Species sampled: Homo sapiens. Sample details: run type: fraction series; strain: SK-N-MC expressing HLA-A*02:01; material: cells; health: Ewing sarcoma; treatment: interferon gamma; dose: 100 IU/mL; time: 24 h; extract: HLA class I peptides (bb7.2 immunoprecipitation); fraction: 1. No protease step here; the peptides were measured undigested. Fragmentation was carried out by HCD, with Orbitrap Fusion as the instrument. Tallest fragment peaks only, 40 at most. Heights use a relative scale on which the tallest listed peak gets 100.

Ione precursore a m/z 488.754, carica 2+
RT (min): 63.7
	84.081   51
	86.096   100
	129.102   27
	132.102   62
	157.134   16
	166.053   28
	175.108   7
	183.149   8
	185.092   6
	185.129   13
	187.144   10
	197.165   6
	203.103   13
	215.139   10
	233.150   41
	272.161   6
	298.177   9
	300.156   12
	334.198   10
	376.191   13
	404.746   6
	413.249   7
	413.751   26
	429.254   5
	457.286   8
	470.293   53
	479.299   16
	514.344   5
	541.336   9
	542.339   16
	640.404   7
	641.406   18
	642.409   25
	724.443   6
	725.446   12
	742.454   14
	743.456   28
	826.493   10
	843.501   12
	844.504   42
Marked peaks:
166.053 → y1
376.191 → y3
185.129 → b2
215.139 → y2-CH4SO
157.134 → a2
298.177 → internal-SPI
86.096 → immonium L/I
Top hit: AILESSPIM[Oxidation] 60% or TTNPASATTL 15%
Observed mass: 975.493 Da